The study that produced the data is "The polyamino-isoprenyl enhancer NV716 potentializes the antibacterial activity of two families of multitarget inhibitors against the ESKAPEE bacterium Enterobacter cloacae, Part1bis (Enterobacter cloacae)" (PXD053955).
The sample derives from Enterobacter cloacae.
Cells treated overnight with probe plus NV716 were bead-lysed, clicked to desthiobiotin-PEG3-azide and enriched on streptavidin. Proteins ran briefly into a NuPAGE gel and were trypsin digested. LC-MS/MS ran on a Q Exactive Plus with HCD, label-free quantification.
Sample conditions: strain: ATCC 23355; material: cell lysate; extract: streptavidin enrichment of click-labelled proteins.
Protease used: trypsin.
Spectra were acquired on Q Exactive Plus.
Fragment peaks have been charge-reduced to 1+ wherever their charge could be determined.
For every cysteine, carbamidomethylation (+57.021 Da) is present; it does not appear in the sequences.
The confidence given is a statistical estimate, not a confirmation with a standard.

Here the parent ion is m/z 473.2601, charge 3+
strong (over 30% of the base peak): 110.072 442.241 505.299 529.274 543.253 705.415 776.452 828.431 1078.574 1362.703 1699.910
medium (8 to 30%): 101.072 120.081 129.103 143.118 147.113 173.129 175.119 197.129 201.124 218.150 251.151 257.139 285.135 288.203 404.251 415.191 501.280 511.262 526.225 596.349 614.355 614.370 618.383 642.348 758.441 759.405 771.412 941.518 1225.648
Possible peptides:
  DQK(carb)GAVASLTSVAK, 80%
  (carb)-DQKGAVASLTSVAK, 10%
Annotation, taking the likeliest candidate: immonium Q at 101.072, y1-H2O at 129.103, y1 at 147.113, y2-NH3 at 201.124, y2 at 218.150, y4 at 404.251, b3 at 415.191, y5 at 505.299, b5-NH3 at 526.225, b5 at 543.253, y6 at 618.383, y7 at 705.415, y8-H2O at 758.441, y8 at 776.452